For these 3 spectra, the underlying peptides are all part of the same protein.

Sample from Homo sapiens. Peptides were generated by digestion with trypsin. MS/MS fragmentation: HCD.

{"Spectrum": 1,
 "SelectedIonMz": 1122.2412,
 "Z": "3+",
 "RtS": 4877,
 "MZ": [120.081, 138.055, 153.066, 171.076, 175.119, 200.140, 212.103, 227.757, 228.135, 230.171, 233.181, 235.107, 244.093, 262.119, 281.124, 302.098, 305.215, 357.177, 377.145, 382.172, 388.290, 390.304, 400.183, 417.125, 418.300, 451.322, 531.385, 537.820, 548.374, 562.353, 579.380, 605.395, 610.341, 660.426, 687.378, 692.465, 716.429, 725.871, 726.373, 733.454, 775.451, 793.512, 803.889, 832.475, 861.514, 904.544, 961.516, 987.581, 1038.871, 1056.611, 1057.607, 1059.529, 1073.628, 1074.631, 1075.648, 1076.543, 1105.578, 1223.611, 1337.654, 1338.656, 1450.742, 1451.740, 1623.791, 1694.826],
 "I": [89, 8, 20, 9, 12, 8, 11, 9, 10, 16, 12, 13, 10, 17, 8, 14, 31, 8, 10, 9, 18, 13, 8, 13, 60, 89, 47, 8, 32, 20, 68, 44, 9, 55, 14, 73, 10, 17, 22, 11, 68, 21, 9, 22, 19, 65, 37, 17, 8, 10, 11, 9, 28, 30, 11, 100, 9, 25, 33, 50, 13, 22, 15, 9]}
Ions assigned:
* 451.322 = y1 +K[TMTpro]
* 579.380 = y2 +Q
* 692.465 = y3 +I
* 793.512 = y4 +T
* 418.300 = b1 +[TMTpro]-L
* 531.385 = b2 +L
* 660.426 = b3 +E
* 775.451 = b4 +D
* 832.475 = b5 +G
* 961.516 = b6 +E
* 1076.543 = b7 +D
* 1223.611 = b8 +F
* 1337.654 = b9 +N
* 1450.742 = b10 +L
* 562.353 = y2-NH3
* 904.544 = y5-NH3
* 390.304 = a1
* 200.140 = int NL-CO
* 228.135 = int NL
* 244.093 = int GDA
* 262.119 = int FN
* 302.098 = int EDG
* 357.177 = int LGDA
* 377.145 = int DFN
* 400.183 = int NLGD
* 417.125 = int DGED
* 120.081 = imm. F
* 305.215 = cleaved tag
* 1338.656 = b9 isotope
* 1451.740 = b10 isotope
First choice: [TMTpro]-LLEDGEDFNLGDALDSSNSM[Oxidation]QTIQK[TMTpro]
Confidence in the match: 0.90
Next best: n/a

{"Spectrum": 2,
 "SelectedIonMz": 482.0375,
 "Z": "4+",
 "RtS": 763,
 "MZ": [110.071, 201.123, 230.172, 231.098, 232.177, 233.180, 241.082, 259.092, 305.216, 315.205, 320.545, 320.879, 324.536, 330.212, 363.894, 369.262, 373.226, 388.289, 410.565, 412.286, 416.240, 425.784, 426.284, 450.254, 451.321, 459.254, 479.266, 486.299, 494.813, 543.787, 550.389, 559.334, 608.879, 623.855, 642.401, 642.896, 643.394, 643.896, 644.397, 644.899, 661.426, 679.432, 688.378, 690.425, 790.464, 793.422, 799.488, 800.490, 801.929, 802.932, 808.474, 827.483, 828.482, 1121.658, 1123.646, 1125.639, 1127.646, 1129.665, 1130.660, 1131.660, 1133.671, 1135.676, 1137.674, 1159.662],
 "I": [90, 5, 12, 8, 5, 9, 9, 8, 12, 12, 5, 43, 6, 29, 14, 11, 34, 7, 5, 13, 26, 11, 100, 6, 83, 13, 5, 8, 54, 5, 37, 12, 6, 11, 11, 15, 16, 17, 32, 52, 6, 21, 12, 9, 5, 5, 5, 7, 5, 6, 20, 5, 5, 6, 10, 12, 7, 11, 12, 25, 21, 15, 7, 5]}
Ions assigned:
* 451.321 = y1 +K[TMTpro]
* 550.389 = y2 +V
* 679.432 = y3 +E
* 808.474 = y4 +E
* 369.262 = b1++ +[TMTpro]-K[TMTpro]
* 426.284 = b2++ +N
* 494.813 = b3++ +H
* 330.212 = b3+++
* 559.334 = b4++ +E
* 373.226 = b4+++
* 623.855 = b5++ +E
* 416.240 = b5+++
* 688.378 = b6++ +E
* 459.254 = b6+++
* 661.426 = y3-H2O
* 790.464 = y4-H2O
* 486.299 = b3-NH3++
* 231.098 = int EE-CO
* 241.082 = int EE-H2O
* 259.092 = int EE
* 110.071 = imm. H
* 305.216 = cleaved tag
First choice: [TMTpro]-K[TMTpro]NHEEEVK[TMTpro]
Confidence in the match: 0.99
Next best: n/a

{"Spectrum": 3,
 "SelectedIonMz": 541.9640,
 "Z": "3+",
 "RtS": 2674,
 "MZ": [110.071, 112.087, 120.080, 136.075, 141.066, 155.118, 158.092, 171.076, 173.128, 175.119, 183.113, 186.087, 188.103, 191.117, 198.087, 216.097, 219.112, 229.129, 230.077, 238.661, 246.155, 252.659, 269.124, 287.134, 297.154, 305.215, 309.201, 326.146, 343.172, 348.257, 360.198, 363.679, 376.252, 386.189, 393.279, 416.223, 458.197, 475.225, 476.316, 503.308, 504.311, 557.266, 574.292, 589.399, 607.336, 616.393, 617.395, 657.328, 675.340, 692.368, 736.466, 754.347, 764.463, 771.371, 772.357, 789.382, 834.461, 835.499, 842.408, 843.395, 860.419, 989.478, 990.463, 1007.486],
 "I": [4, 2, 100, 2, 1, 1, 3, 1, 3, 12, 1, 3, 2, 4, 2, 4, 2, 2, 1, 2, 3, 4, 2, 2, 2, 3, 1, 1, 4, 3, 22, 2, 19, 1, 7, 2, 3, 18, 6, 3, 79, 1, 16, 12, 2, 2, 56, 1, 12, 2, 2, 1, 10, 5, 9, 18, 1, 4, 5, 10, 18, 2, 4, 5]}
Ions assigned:
* 175.119 = y1 +R
* 246.155 = y2 +A
* 360.198 = y3 +N
* 475.225 = y4 +D
* 574.292 = y5 +V
* 675.340 = y6 +T
* 789.382 = y7 +N
* 860.419 = y8 +A
* 1007.486 = y9 +F
* 376.252 = b1 +[TMTpro]-A
* 504.311 = b2 +Q
* 617.395 = b3 +I
* 764.463 = b4 +F
* 835.499 = b5 +A
* 158.092 = y1-NH3
* 229.129 = y2-NH3
* 343.172 = y3-NH3
* 458.197 = y4-NH3
* 557.266 = y5-NH3
* 657.328 = y6-H2O
* 771.371 = y7-H2O
* 772.357 = y7-NH3
* 386.189 = y7-H2O++
* 842.408 = y8-H2O
* 843.395 = y8-NH3
* 989.478 = y9-H2O
* 990.463 = y9-NH3
* 348.257 = a1
* 476.316 = a2
* 589.399 = a3
* 736.466 = a4
* 186.087 = int AN
* 188.103 = int NT-CO
* 191.117 = int FA-CO
* 198.087 = int NT-H2O
* 216.097 = int NT
* 219.112 = int FA
* 230.077 = int DN
* 269.124 = int ANT-H2O
* 287.134 = int ANT
* 112.087 = imm. R-NH3
* 120.080 = imm. F
* 305.215 = cleaved tag
First choice: [TMTpro]-AQIFANTVDNAR
Confidence in the match: 0.99
Next best: n/a

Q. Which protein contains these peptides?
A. Keratin, type I cytoskeletal 18 (KRT18, P05783).

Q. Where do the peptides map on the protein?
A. AQIFANTVDNAR (138-149), KNHEEEVK (215-222), LLEDGEDFNLGDALDSSNSMQTIQK (383-407).

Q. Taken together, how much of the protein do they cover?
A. 45/430 residues (10%).